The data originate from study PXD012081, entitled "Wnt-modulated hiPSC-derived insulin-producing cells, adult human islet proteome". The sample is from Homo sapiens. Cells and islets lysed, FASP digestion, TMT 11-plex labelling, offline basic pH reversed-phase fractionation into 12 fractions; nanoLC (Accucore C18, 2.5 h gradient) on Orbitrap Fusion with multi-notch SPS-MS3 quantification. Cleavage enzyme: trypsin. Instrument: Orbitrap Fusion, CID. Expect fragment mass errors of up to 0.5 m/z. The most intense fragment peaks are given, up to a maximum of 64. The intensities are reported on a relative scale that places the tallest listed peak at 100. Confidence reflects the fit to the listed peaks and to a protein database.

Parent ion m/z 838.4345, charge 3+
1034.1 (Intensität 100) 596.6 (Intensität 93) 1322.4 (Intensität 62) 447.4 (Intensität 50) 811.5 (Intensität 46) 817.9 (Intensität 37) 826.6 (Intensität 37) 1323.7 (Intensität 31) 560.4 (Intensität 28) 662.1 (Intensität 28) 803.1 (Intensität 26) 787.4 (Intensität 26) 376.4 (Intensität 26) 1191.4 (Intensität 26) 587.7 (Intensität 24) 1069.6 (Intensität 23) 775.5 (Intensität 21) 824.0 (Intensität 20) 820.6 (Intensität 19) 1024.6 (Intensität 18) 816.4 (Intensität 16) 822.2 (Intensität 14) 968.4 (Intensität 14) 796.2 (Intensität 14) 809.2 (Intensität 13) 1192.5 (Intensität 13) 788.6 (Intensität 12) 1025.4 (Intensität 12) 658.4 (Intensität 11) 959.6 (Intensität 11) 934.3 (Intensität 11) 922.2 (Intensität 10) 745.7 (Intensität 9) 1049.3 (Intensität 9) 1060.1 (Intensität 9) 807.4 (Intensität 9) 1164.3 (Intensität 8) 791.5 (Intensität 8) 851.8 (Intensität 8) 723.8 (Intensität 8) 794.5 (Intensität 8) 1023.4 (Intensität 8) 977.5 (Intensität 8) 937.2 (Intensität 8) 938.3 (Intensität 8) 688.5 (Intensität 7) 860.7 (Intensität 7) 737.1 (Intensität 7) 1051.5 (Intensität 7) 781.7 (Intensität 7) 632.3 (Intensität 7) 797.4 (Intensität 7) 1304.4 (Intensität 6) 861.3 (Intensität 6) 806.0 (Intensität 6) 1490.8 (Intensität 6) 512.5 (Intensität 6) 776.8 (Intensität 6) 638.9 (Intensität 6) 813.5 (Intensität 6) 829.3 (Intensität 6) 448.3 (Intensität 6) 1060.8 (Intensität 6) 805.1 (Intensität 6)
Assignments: y1 at 376.4, y2 at 447.4, y3 at 560.4, y4 at 688.5, y5 at 775.5, y7 at 1023.4, y7^2 at 512.5, y9^2 at 596.6, b4 at 658.4, b5 at 787.4, b10 at 1322.4, b10^2 at 662.1, b12 at 1490.8, b12^2 at 745.7, b16^2 at 977.5, b17^2 at 1034.1, b18^2 at 1069.6, b12-H2O^2 at 737.1, b16-H2O^2 at 968.4, b18-H2O^2 at 1060.8, y2 M+1 at 448.3
Peptide call: (tmt)-TDVLEFDDGTPATM(ox)SQIAK(tmt) (near certain, 99%)
PTMs: a TMT 6/10/11-plex tag on the N-terminus, oxidation on M14 and a TMT 6/10/11-plex tag on K19 | Share of listed intensity explained: 49% | Cleavages seen: 9 of 18 | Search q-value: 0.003 | Observed mass: 2512.282 Da | Termini: one end was not made by the enzyme | Residues the ladder does not order: T1-L4, F6-T10, P11-A12, T13-M14